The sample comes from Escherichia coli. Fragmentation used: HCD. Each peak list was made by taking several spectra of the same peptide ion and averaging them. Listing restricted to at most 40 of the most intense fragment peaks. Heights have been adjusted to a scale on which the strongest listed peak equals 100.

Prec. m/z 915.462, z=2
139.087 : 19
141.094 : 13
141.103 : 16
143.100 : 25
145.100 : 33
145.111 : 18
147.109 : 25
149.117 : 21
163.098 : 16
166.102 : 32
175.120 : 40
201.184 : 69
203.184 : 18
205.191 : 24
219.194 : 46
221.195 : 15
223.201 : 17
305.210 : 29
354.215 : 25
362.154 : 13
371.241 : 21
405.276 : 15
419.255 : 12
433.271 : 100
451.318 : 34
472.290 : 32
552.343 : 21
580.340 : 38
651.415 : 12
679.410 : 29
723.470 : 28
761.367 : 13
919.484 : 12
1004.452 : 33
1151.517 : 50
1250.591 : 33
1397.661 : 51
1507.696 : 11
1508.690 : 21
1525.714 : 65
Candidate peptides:
1) [iTRAQ8plex]-QFVFGGEC[Carbamidomethyl]ETPVR | 99%
Share of listed intensity explained: 47% | From protein: Fructokinase (mak, P23917) | Position in protein: 270-282
Peak assignments: 175.12 y_1; 305.21 cleaved tag; 354.22 y_3-NH3; 371.24 y_3; 405.28 a_1; 433.27 b_1; 472.29 y_4; 552.34 a_2; 580.34 b_2; 651.42 a_3; 679.41 b_3; 761.37 y_6; 1004.45 y_9; 1151.52 y_10; 1250.59 y_11; 1397.66 y_12